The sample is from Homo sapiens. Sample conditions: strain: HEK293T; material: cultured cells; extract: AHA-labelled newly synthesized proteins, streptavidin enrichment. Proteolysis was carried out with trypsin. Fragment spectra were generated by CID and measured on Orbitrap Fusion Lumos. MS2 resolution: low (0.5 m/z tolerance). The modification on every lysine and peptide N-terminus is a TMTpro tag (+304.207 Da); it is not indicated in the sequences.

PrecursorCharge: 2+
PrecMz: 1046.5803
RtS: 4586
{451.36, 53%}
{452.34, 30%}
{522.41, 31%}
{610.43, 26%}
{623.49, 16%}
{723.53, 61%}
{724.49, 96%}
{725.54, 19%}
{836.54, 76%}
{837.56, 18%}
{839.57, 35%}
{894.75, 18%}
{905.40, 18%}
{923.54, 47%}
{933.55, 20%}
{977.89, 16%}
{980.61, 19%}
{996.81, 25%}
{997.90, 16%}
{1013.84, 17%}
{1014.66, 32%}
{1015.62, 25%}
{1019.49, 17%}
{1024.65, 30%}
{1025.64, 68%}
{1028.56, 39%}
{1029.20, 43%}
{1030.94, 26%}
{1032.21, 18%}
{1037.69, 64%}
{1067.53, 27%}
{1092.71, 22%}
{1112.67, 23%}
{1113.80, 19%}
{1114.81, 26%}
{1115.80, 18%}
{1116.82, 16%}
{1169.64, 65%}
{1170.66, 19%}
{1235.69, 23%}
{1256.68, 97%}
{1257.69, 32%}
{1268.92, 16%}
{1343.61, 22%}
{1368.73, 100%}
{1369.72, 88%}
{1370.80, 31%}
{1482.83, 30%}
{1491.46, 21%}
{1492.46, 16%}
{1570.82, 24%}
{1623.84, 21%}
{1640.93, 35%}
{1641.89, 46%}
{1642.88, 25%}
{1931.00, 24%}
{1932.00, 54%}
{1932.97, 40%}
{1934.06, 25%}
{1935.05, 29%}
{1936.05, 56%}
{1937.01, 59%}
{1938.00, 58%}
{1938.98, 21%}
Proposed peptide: FGTLLSGSWDTTAK
Reliability: 99%
Formula: C83[13C]14H152N18[15N]4O28
Backbone bonds with an ion: 12 of 13
From protein: Phospholipase A-2-activating protein (PLAA, Q9Y263)
Protein positions: 123-136
Taxon: Homo sapiens
Measured neutral mass: 2091.146 Da
Residues whose order the peaks leave open: G2-T3
Peak labels: b(10) (1368.73), y(9) (1256.68), y(4) (724.49), y(10) (1369.72), b(5) (836.54), y(6) (1025.64), y(8) (1169.64), precursor-H2O++ (1037.69), b(4) (723.53), y(1) (451.36), b(6) (923.54), b(13) (1641.89), y(13) (1640.93), y(5) (839.57), y(9) isotope (1257.69), y(2) (522.41), y(10) isotope (1370.80), b(1) (452.34), y(11) (1482.83), b(8) (1067.53), b(3) (610.43), b(13) isotope (1642.88), b(12) (1570.82), y(7) (1112.67), b(9)-H2O (1235.69), b(13)-H2O (1623.84), y(7) isotope (1113.80), y(4) isotope (725.54), y(8) isotope (1170.66), b(7) (980.61), b(5) isotope (837.56), y(3) (623.49)